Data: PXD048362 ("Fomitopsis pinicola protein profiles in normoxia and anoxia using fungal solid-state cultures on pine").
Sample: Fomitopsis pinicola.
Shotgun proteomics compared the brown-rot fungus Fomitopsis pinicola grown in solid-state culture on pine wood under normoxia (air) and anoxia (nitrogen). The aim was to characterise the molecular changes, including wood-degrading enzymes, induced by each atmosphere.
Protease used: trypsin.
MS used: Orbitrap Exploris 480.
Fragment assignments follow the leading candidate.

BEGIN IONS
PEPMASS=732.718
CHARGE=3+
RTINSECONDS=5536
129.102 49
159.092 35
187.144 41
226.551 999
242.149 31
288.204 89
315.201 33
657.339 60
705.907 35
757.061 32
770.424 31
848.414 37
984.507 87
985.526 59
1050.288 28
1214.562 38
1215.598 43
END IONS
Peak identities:
- 288.204: y2
- 984.507: y8
- 1214.562: y10
- 657.339: b6
- 770.424: b7
ID: MQLGVQILVDDPNQLEDIR, high
Modified residues: none
Chemical formula: C94H158N26O32S
Monoisotopic mass: 2195.1256 Da
Explained intensity: 18%
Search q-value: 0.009
Precursor neutral mass: 2195.132 Da
Residues whose order the peaks leave open: M1-Q6, L8-V9, P12-D17, I18-R19